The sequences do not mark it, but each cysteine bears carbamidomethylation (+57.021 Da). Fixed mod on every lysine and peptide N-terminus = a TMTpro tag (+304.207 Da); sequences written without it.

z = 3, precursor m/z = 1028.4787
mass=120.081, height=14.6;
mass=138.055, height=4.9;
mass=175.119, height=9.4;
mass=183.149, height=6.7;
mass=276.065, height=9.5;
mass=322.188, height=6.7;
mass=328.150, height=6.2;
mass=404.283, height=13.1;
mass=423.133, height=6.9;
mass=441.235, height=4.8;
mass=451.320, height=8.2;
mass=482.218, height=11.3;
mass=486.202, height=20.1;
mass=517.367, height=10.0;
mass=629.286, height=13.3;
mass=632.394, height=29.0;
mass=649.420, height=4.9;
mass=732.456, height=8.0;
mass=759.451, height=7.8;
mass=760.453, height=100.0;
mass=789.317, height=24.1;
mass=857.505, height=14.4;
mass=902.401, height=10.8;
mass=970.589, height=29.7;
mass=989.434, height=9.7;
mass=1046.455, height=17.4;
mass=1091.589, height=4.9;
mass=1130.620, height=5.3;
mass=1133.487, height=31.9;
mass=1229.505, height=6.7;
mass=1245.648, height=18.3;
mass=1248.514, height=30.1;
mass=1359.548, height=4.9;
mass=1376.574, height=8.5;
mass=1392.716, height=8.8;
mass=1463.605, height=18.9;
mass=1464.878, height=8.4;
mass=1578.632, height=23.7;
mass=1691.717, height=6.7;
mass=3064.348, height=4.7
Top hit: VLDQPLCDFLDSQDSGSLCFCFR
Certainty: confident
PTMs: only the fixed ones
Bonds covered: 22 of 22
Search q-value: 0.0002
Protein match: TBC1 domain family member 17 (Tbc1d17, A6JAS9)
Observed mass: 3082.414 Da
Residues whose order the peaks leave open: none
Peak identities:
mass=120.081, height=14.6 [imm F];
mass=138.055, height=4.9 [unassigned];
mass=175.119, height=9.4 [y1];
mass=183.149, height=6.7 [unassigned];
mass=276.065, height=9.5 [internal CD];
mass=322.188, height=6.7 [y2];
mass=328.150, height=6.2 [unassigned];
mass=404.283, height=13.1 [b1];
mass=423.133, height=6.9 [internal CDF];
mass=441.235, height=4.8 [unassigned];
mass=451.320, height=8.2 [unassigned];
mass=482.218, height=11.3 [y3];
mass=486.202, height=20.1 [internal PLCD];
mass=517.367, height=10.0 [b2];
mass=629.286, height=13.3 [y4];
mass=632.394, height=29.0 [b3];
mass=649.420, height=4.9 [unassigned];
mass=732.456, height=8.0 [a4];
mass=759.451, height=7.8 [unassigned];
mass=760.453, height=100.0 [b4];
mass=789.317, height=24.1 [y5];
mass=857.505, height=14.4 [b5];
mass=902.401, height=10.8 [y6];
mass=970.589, height=29.7 [b6];
mass=989.434, height=9.7 [y7];
mass=1046.455, height=17.4 [y8];
mass=1091.589, height=4.9 [unassigned];
mass=1130.620, height=5.3 [b7];
mass=1133.487, height=31.9 [y9];
mass=1229.505, height=6.7 [unassigned];
mass=1245.648, height=18.3 [b8];
mass=1248.514, height=30.1 [y10];
mass=1359.548, height=4.9 [y11-NH3];
mass=1376.574, height=8.5 [y11];
mass=1392.716, height=8.8 [b9];
mass=1463.605, height=18.9 [y12];
mass=1464.878, height=8.4 [unassigned];
mass=1578.632, height=23.7 [y13];
mass=1691.717, height=6.7 [y14];
mass=3064.348, height=4.7 [unassigned]

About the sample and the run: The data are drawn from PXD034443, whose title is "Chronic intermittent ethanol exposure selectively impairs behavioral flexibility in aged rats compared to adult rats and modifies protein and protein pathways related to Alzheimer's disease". The origin of the sample is Rattus norvegicus. Sample details: material: hippocampus; time: aged (70 weeks old at start); tmt mix: ethanol gavage and water gavage rats; fraction: 1. The digest was prepared with trypsin. For these measurements the instrument was Q Exactive HF.